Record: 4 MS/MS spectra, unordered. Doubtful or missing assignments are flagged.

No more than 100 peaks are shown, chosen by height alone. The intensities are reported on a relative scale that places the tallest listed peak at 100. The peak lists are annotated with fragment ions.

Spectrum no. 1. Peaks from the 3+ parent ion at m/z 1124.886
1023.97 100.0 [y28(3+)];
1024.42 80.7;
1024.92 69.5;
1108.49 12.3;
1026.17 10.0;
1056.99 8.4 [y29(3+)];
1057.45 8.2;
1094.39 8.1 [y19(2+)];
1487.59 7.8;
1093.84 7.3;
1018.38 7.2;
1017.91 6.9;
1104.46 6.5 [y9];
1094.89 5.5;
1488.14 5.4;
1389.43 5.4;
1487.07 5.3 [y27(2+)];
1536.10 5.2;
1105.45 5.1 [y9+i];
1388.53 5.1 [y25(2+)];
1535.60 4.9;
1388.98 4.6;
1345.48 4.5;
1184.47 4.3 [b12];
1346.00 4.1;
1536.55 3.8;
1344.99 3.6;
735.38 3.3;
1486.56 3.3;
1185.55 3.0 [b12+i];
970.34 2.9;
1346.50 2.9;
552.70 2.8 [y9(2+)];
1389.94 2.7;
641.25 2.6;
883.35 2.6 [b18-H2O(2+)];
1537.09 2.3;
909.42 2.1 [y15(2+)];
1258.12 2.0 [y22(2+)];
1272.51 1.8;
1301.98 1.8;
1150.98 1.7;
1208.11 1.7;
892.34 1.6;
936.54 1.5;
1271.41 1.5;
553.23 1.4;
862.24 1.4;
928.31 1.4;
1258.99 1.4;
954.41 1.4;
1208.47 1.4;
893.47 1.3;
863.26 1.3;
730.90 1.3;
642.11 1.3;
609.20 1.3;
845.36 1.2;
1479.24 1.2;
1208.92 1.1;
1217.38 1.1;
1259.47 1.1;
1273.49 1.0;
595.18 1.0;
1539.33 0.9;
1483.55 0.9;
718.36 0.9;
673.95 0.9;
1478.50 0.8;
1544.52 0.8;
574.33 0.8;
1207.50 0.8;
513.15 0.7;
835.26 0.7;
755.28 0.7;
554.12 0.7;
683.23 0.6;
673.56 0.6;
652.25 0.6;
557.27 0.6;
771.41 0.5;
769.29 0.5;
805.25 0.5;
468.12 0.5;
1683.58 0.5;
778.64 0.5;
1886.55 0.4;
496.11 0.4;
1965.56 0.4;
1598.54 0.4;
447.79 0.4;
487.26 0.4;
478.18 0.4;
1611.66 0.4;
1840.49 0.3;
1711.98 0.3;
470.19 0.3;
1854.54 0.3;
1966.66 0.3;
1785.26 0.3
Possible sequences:
1) SDVPPVSSSTNISPANETQLEIPDTQELHHK selected as M+2, probability 0.80
2) SDVPPVSSSTNISPAN(+0.98)ETQLEIPDTQELHHK selected as M+1, probability 0.05
The 1 Da shift has two readings: isotope or deamidation.
From protein: COPII coat assembly protein SEC16 (SEC16, P48415)
Species: Saccharomyces cerevisiae

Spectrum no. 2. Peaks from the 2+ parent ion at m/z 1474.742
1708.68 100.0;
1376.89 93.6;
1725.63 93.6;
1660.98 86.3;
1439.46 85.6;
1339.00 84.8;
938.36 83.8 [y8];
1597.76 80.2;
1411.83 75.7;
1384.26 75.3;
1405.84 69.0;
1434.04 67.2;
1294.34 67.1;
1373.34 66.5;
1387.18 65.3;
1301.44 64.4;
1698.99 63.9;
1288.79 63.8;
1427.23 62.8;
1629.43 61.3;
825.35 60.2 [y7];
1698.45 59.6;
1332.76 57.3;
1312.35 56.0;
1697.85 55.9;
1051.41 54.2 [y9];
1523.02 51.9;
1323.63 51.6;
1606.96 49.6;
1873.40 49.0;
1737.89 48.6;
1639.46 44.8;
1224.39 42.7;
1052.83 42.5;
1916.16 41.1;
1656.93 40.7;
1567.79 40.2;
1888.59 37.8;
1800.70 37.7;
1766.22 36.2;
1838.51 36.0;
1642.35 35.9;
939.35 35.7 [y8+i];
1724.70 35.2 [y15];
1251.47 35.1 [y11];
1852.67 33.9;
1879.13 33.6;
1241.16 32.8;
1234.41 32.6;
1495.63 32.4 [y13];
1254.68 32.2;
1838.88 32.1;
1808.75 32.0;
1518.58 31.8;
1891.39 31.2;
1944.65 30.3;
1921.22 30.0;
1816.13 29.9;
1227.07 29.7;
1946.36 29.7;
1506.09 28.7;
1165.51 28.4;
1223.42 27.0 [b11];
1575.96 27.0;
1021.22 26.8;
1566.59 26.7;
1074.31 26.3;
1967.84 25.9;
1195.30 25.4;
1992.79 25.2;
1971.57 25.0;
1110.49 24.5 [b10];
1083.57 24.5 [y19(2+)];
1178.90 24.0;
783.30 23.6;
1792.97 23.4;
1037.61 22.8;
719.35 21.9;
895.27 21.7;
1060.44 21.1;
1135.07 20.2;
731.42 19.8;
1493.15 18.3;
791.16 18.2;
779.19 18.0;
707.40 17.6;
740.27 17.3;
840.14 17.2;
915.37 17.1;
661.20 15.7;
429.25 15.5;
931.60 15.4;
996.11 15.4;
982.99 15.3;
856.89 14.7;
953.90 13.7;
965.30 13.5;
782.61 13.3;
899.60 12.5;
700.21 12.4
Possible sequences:
1) AGETFEFQAEITQLMSLIINTVYSNK selected as M+1, probability 0.75

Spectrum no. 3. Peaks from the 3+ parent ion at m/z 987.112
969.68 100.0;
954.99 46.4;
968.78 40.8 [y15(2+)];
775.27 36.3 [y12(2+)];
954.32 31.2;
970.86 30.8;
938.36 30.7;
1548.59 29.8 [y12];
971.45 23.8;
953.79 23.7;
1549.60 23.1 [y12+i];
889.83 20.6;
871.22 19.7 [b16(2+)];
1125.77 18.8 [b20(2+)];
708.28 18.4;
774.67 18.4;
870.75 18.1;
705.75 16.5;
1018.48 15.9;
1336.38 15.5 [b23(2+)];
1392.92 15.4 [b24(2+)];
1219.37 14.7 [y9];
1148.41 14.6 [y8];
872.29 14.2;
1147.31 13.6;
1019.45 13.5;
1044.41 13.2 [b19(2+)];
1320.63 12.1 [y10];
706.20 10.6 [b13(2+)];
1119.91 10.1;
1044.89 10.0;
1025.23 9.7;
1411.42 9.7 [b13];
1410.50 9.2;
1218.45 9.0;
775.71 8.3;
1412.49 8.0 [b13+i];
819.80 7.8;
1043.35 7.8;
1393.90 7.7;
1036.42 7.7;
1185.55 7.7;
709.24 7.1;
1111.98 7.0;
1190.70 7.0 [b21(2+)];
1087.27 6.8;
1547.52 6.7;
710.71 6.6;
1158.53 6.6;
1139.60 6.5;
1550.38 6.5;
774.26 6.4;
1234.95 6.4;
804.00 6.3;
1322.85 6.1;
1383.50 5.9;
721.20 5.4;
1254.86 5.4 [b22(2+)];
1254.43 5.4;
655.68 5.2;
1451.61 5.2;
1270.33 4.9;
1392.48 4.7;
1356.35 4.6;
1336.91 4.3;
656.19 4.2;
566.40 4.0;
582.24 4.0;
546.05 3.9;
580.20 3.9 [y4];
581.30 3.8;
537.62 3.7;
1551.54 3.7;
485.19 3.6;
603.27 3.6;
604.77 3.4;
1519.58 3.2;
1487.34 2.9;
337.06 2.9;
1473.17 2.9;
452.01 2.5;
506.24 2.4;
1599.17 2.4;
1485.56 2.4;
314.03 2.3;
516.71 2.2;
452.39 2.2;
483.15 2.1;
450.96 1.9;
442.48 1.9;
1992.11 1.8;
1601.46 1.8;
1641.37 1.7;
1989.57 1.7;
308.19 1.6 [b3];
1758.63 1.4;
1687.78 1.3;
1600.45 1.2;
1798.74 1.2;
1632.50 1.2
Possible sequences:
1) GHIANVQCAEVWCPMTAEFYQ[+0.9840]EYLR, probability 0.80

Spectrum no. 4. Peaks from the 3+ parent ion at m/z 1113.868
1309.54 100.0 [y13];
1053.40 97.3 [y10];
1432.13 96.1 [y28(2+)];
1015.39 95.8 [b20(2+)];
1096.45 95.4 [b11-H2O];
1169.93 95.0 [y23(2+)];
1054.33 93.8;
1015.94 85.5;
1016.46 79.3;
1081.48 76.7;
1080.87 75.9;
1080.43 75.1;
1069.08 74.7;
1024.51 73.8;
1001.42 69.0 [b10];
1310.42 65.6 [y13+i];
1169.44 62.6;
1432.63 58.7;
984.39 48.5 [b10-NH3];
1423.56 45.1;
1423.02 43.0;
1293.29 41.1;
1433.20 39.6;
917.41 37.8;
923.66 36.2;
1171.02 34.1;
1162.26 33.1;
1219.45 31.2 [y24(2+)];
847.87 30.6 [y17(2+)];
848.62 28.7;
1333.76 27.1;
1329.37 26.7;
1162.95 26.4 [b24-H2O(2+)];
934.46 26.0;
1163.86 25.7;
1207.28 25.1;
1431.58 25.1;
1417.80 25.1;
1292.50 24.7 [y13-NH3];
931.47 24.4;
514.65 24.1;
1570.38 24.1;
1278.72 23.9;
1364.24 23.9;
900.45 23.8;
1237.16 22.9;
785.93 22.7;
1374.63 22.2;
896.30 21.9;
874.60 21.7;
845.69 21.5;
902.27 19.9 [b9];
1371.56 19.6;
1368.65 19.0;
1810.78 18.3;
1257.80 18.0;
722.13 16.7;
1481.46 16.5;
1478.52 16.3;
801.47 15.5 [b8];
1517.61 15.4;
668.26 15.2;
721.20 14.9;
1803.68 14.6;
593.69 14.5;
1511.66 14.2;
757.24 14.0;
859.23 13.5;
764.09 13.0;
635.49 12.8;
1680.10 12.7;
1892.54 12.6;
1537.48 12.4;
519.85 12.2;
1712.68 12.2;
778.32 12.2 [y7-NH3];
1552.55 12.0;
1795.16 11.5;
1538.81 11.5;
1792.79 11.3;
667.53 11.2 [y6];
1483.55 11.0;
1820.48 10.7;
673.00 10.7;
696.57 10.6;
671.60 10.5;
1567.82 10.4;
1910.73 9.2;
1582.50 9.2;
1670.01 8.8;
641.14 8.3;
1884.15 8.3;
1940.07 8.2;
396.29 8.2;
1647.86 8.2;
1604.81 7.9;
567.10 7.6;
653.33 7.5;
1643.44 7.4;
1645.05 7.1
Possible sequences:
1) SNSSTPLNTVISTNNNSANINAAGSNQFTSANK selected as M+1, probability 0.85
Modified residues: none
Elemental formula: C135H220N44O55
From protein: Transcriptional regulator MIT1 (MIT1, P40002)
Species: Saccharomyces cerevisiae
Order taken from the database: S1-T5, P6-N8, I11-N16, S17-I20, N21-A23, G24-Q27, F28-K33

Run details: The biological source of the sample is Saccharomyces cerevisiae. Protein cleavage by trypsin. Source instrument: Orbitrap Eclipse. Low-resolution MS/MS; allow 0.5 m/z on fragment masses.